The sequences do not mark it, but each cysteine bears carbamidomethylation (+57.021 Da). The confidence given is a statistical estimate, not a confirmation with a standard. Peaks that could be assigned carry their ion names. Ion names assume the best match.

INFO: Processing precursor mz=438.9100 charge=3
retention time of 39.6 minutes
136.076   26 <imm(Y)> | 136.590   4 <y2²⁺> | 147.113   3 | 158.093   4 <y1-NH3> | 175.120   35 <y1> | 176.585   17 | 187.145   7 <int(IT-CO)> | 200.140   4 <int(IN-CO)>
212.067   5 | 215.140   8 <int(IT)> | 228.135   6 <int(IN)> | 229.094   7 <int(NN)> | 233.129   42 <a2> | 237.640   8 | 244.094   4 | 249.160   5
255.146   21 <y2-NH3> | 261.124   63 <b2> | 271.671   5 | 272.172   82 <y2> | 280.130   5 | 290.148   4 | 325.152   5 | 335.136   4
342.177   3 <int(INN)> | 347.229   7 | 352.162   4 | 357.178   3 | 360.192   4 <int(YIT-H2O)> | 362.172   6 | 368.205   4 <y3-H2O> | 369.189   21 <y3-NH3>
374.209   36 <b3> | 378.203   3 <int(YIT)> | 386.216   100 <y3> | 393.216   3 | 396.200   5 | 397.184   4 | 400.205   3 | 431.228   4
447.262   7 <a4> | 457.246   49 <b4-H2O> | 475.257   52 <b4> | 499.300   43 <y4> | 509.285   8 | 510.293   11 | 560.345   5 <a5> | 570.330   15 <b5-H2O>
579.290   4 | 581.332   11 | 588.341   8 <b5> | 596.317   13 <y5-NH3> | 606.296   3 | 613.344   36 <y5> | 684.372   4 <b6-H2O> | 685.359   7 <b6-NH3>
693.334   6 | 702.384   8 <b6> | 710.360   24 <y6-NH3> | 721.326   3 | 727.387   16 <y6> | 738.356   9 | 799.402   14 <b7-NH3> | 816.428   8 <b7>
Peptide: PYITINNLNPR
Probability: 99%
Precursor error: -0.8 ppm; Backbone bonds with an ion: 9 of 10; Neutral mass: 1313.708 Da; Stretches of unproven order: P1-Y2

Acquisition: Species of origin: Homo sapiens. Cleavage enzyme: trypsin. Frag. method: HCD.